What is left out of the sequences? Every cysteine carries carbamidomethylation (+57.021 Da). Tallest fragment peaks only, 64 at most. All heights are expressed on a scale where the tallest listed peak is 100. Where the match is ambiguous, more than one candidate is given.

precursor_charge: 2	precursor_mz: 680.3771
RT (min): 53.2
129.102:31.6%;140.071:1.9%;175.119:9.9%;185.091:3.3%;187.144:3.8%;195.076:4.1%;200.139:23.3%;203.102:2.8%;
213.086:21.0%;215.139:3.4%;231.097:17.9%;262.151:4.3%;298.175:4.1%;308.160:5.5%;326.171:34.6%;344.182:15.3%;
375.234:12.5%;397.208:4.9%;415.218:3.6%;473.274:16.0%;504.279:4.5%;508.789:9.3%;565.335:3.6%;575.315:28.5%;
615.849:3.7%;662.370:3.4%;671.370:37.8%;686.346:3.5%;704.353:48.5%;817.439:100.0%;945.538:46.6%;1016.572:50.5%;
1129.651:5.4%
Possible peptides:
- ETIAKLEAELSR	99%
Molecular formula: C58H102N16O21; Calculated mass: 1358.7405 Da; Protein's organism: Homo sapiens; Residues whose order the peaks leave open: none
Identified fragments: y1 (175.12), internal-TI-CO (187.14), internal-AK (200.14), a2 (203.10), b2-H2O (213.09), internal-TI (215.14), b2 (231.10), y2 (262.15), b3-H2O (326.17), b3 (344.18), y3 (375.23), b4-H2O (397.21), b4 (415.22), y8²⁺ (473.27), y4 (504.28), y9²⁺ (508.79), y10²⁺ (565.34), y5 (575.32), y11²⁺ (615.85), precursor-H2O²⁺ (671.37), y6-H2O (686.35), y6 (704.35), y7 (817.44), y8 (945.54), y9 (1016.57), y10 (1129.65)

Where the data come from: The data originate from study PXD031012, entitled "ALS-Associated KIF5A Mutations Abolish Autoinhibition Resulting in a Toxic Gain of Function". The sample material stems from Homo sapiens. Sample details: strain: SK-N-AS; material: cell lysate; treatment: anti-V5 immunoprecipitation; time: 24 h after transfection; extract: V5 immunoprecipitate eluate; method: nanoLC C18, positive mode, DDA, Q Exactive. The peptides come from proteins digested with trypsin.